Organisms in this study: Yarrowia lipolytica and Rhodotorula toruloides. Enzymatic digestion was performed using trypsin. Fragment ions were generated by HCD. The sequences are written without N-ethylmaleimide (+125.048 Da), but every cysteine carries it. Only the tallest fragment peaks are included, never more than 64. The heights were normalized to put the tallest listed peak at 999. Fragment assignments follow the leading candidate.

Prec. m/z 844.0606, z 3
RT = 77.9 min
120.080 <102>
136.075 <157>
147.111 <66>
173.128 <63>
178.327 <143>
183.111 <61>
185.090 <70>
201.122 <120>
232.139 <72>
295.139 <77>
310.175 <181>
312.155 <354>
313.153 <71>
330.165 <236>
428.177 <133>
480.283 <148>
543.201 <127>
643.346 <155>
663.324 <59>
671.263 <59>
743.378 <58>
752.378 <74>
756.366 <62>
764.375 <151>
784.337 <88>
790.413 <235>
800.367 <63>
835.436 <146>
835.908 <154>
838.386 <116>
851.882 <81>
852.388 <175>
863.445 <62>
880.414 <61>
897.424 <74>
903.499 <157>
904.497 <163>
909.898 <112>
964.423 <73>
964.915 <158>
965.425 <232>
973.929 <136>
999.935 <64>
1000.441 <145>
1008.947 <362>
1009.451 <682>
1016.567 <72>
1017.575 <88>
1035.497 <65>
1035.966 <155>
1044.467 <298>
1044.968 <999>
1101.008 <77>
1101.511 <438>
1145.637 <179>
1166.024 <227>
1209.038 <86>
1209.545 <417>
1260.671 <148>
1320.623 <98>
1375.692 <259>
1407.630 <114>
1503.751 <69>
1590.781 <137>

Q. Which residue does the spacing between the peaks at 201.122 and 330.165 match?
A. gap=129.043; residue=glutamate (E); residue mass=129.043

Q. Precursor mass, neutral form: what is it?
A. Computed: 2529.160 Da. Method: (m/z − 1.00728) × 3.

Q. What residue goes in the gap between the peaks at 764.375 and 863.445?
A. Subtraction gives 99.070, which matches the residue mass of valine (V) (99.068).

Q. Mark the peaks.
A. y4 (663.32); y5 (764.38); y6 (863.45); y10 (1320.62); y11 (1407.63); y14++ (851.88); y17++ (1008.95); y18++ (1044.47); y19++ (1101.01); y21++ (1209.04); b2 (201.12); b3 (330.17); y16-H2O++ (964.42); y16-NH3++ (964.92); y17-H2O++ (999.94); y17-NH3++ (1000.44); y18-NH3++ (1035.97); b2-H2O (183.11); b3-H2O (312.16); a2 (173.13); precursor-NH3+++ (838.39); imm(F) (120.08); y16-NH3++ 13C (965.43); y17++ 13C (1009.45)

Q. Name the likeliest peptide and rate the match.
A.
1. LSELAAQDGTHSGCTAVTCFLR | 99%

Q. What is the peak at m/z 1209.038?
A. Assignment for m/z 1209.038: y21++, i.e. the last 21 residues (SELAAQDGTHSGCTAVTCFLR), charge 2+.

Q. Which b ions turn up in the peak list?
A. b2 and b3.